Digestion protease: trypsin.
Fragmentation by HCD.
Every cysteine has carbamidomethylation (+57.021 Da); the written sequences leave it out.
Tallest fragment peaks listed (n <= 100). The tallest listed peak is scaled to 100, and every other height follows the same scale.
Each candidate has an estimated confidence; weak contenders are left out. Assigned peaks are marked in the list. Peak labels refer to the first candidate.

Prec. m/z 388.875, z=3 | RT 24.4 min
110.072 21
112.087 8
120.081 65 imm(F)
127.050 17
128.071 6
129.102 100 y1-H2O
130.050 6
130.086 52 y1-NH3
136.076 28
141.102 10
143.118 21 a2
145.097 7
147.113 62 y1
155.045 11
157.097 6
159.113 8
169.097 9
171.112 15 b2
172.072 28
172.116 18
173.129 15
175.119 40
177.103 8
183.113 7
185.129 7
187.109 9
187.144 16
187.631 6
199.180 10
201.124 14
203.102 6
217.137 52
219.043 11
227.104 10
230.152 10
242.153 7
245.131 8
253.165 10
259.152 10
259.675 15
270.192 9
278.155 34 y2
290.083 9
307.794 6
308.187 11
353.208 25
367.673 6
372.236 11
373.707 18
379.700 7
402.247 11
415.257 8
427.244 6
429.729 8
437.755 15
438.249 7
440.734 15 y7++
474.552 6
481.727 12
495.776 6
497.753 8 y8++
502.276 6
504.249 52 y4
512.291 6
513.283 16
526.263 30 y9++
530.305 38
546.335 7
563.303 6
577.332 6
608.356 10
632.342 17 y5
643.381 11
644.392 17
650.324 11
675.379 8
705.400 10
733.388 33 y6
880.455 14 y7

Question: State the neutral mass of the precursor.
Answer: 1163.603 Da, calculated as (m/z − 1.00728) × 3.

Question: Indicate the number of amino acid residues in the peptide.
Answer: 10 amino acid residues.

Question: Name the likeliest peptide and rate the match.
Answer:
1. LGNFTKPEMK - 99%

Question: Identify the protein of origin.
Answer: Phosphatidylinositide phosphatase SAC2 (INPP5F, Q9Y2H2, Homo sapiens), residues 803 to 812 (other genes whose proteins hold it: 1).

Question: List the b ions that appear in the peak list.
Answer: b2.

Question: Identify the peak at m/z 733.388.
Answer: m/z 733.388 is assigned as y6, that is, the last 6 residues (TKPEMK), charge 1+.